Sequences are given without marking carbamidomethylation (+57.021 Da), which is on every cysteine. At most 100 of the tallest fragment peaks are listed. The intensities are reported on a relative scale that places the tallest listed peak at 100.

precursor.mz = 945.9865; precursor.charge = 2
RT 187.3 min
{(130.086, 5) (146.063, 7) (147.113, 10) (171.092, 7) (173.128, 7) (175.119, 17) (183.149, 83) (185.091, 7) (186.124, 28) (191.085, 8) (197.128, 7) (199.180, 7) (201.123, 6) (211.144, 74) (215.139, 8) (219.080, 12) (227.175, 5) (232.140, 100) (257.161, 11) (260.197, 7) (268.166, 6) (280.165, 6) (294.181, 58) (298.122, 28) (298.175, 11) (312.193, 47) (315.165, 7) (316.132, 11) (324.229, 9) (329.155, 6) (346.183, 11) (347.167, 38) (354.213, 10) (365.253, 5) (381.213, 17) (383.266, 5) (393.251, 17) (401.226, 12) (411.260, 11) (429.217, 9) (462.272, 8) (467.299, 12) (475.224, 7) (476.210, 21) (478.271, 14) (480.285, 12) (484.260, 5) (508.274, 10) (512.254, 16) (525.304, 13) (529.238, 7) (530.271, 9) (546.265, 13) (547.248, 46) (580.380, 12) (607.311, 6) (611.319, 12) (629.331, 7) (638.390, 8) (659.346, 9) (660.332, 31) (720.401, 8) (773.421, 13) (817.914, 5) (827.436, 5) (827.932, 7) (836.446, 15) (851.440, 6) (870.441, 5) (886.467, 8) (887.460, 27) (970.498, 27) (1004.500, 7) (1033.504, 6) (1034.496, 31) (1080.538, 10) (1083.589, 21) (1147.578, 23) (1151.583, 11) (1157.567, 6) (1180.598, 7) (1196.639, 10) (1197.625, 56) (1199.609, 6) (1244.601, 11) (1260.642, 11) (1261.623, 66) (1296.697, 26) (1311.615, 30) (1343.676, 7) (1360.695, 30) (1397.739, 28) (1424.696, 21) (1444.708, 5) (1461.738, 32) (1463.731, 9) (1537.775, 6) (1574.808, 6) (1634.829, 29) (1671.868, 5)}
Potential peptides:
1) AGKPIICATQMLESMIK, 90%
Modifications: only the fixed ones
Elemental formula: C81H143N21O24S3
Calculated mass: 1889.9777 Da
Share of listed intensity explained: 13%
Backbone bonds with an ion: 12 of 16
Protein: Pyruvate kinase (PKM, A0A674HRJ9)
Neutral mass: 1889.958 Da
Order taken from the database: A1-K3, T9-Q10, S14-M15
Fragment ions:
| m/z | ion |
|---|---|
| 1311.615 | y11 |
| 1634.829 | y14 |
| 1424.696 | y12 |
| 478.271 | y4 |
| 467.299 | b5 |
| 580.380 | b6 |
| 1151.583 | y10 |
| 257.161 | b3 |
| 1080.538 | y9 |
| 147.113 | y1 |
| 354.213 | b4 |
| 720.401 | y6 |
| 260.197 | y2 |
| 851.440 | y7 |
| 607.311 | y5 |
| 1537.775 | y13 |
| 817.914 | y14 2+ |
| 130.086 | y1-NH3 |

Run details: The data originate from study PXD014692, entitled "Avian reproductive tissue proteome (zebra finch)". Sample organism: Taeniopygia guttata. The sample: run type: fraction series; extract: RIPA buffer protein extract, SDS-PAGE in-gel tryptic digest. For digestion, trypsin was used. The mass spectrometer used was Q Exactive, with HCD as the fragmentation method.